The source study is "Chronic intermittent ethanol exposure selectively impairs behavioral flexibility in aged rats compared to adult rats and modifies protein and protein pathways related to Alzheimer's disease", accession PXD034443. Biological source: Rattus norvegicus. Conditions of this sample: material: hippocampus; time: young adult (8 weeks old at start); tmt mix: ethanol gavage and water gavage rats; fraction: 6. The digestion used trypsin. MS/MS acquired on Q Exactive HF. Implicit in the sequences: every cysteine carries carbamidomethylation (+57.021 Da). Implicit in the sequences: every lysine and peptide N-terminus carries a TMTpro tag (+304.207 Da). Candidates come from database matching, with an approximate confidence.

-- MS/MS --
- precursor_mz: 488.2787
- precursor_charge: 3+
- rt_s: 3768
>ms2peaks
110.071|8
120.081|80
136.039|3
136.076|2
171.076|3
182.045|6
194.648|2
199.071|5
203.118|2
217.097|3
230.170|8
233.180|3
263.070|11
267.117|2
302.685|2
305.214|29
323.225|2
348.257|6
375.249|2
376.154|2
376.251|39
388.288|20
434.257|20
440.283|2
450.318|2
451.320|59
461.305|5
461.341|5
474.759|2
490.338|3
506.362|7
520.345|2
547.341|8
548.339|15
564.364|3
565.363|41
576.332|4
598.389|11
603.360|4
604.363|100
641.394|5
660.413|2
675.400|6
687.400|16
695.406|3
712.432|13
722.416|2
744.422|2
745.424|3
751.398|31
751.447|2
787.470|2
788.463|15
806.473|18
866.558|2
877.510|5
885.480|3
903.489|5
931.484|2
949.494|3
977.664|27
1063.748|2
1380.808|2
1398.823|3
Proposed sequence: AIDM(+15.99)FNK
Conf.: 0.99
Modified residues: oxidation on M4
Chemical formula: C53[13C]14H109N11[15N]4O18S
Matched intensity: 64%
Backbone bonds with an ion: 5 of 6
Organism: Rattus norvegicus
Precursor neutral mass: 1461.814 Da
Annotated peaks: imm(F) 120.081 | int(DM(+15.99)) 263.070 | tag ion 305.214 | a1 348.257 | int(IDM(+15.99)) 376.154 | b1 376.251 | y1 451.320 | a2 461.341 | y2-17 548.339 | y2 565.363 | b3 604.363 | b4-64 687.400 | y3-17 695.406 | y3 712.432 | b4 751.398